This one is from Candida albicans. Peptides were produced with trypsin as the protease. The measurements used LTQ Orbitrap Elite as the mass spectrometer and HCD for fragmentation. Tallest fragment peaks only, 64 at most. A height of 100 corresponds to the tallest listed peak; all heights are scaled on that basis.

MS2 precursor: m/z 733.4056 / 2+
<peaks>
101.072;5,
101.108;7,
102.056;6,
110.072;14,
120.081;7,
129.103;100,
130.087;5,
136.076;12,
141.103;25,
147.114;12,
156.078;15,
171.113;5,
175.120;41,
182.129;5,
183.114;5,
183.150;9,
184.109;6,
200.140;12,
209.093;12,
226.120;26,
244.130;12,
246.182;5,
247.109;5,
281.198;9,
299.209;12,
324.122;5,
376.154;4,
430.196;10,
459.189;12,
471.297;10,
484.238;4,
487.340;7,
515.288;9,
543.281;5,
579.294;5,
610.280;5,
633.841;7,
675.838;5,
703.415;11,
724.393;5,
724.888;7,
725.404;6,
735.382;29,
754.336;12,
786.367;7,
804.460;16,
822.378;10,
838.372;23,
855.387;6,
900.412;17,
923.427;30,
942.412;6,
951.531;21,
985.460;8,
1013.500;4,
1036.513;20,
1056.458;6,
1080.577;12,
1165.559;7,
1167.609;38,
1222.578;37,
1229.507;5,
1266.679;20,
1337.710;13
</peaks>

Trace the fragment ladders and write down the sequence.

The 2+ precursor at m/z 733.4056 corresponds to a neutral mass of 1464.797 Da.

The y series is read from the C-terminus and starts from water plus a proton (19.018):
y1 175.120: +156.102 = R
y 487.340: +312.220 = maybe R + R
y 703.415: +216.075 = possibly D + T, or E + S
y 804.460: +101.045 = T
y 951.531: +147.071 = F
y 1080.577: +129.046 = E
y 1167.609: +87.032 = S
y 1266.679: +99.070 = V
y 1337.710: +71.031 = A
The last y ion falls 128.09 short of MH+, which corresponds to K

b-ion series, N-terminus onward, starting at 1.007 (a proton):
b2 200.140: +199.133 = possibly A + K
b3 299.209: +99.069 = V
b5 515.288: +216.079 = possibly D + T, or E + S

Together the steps give KAVSEFT[gap 216.075][gap 312.220]R, with each open stretch written as its mass.

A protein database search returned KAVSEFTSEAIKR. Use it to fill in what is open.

216.075 = SE (calculated 216.075)
312.220 = AIK (calculated 312.216)
Whole peptide: calculated 1464.794 Da, measured 1464.797.

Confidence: 0.99
Interpreted peaks: 101.11 = a1, 102.06 = Imm-E, 120.08 = Imm-F, 175.12 = y1, 182.13 = b2-H2O, 183.11 = b2-NH3, 200.14 = b2, 281.20 = b3-H2O, 299.21 = b3, 487.34 = y4, 515.29 = b5, 633.84 = y11++, 703.42 = y6, 724.39 = parent-H2O++, 724.89 = parent-NH3++, 804.46 = y7, 951.53 = y8, 1080.58 = y9, 1167.61 = y10, 1266.68 = y11, 1337.71 = y12
Further peaks fit a co-eluting peptide: DKGEITNEQFER [z=2] - 244.13 = b2, 430.20 = b4, 543.28 = b5, 579.29 = y4, 822.38 = y6, 923.43 = y7, 1036.51 = y8, 1165.56 = y9, 1222.58 = y10